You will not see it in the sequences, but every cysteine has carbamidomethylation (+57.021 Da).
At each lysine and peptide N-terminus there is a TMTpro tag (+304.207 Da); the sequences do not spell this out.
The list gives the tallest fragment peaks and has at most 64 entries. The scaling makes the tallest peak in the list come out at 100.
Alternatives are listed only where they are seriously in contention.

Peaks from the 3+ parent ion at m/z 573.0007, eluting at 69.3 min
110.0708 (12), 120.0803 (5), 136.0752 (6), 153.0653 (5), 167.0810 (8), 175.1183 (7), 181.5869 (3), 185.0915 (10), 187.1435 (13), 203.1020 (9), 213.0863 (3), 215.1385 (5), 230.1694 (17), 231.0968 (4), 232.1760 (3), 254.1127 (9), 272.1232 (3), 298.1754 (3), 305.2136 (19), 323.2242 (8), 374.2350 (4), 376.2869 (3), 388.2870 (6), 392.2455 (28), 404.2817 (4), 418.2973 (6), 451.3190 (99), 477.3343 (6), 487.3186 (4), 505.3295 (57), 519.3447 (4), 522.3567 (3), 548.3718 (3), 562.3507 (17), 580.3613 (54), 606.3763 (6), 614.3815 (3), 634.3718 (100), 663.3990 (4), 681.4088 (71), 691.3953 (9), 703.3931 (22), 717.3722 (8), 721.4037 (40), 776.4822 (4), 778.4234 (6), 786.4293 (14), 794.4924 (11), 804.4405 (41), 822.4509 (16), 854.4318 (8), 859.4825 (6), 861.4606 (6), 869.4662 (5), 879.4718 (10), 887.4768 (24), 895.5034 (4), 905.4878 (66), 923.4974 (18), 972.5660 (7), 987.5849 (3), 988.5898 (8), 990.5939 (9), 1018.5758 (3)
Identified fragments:
451.3190: y_1+
580.3613: y_2+
681.4088: y_3+
794.4924: y_4+
392.2455: b_1+
505.3295: b_2+
634.3718: b_3+
721.4037: b_4+
822.4509: b_5+
923.4974: b_6+
562.3507: y_2-H2O+
663.3990: y_3-H2O+
776.4822: y_4-H2O+
487.3186: b_2-H2O+
703.3931: b_4-H2O+
804.4405: b_5-H2O+
905.4878: b_6-H2O+
1018.5758: b_7-H2O+
477.3343: a_2+
606.3763: a_3+
895.5034: a_6+
185.0915: int(TT-H2O)
187.1435: int(TL-CO)
203.1020: int(TT)
213.0863: int(TE-H2O)
215.1385: int(TL)
231.0968: int(TE)
305.2136: whole tag
Best hit: SLESTTLTEK
Chance of being right: 0.99
Modified residues: only the fixed ones; Molecular formula: C62[13C]14H131N13[15N]4O26; Calculated monoisotopic mass: 1715.9802 Da; Precursor mass error: +0.0 ppm; Matched intensity: 75%; Bond coverage: 9 of 9; Order not shown by the fragments: none

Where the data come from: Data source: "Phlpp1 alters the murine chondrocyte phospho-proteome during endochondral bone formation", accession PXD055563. Species sampled: Mus musculus. Digestion protease: trypsin. The mass spectrometer was Orbitrap Fusion Lumos.